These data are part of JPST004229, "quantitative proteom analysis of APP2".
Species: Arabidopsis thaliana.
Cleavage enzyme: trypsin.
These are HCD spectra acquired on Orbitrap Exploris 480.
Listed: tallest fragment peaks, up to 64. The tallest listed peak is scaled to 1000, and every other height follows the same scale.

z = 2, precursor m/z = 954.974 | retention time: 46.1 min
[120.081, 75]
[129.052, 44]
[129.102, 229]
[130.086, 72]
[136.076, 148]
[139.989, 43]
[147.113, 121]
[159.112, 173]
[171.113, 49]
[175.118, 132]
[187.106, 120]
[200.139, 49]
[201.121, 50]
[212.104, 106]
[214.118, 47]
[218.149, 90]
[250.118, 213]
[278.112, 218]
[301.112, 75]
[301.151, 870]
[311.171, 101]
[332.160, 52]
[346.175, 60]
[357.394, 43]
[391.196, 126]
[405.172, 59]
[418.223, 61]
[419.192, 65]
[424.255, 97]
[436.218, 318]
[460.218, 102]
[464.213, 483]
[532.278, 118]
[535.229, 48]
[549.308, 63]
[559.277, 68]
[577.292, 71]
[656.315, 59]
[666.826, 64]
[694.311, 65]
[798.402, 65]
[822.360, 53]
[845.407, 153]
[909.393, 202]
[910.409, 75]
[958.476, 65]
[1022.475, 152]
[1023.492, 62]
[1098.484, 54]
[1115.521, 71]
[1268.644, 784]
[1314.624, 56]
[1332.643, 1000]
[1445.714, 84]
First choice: SVNYLPNVLSQM(+15.99)EAEAK [99%]
Explained intensity: 80%; Order taken from the database: S1-V2, P6-V8, M12-E13, A14-E15
Identified fragments: 147.113: y1, 218.149: y2, 418.223: y4, 694.311: y6, 822.360: y7, 909.393: y8, 1022.475: y9, 1332.643: y12, 666.826: y12 2+, 1445.714: y13, 187.106: b2, 301.151: b3, 464.213: b4, 577.292: b5, 129.102: y1-H2O, 130.086: y1-NH3, 200.139: y2-H2O, 201.121: y2-NH3, 958.476: y9-CH4SO, 1268.644: y12-CH4SO, 1314.624: y12-H2O, 559.277: b5-H2O, 159.112: a2, 436.218: a4, 212.104: PN internal, 214.118: VN internal, 250.118: NY-CO internal, 278.112: NY internal, 311.171: PNV internal, 391.196: NYL internal, 424.255: LPNV internal, 136.076: imm. Y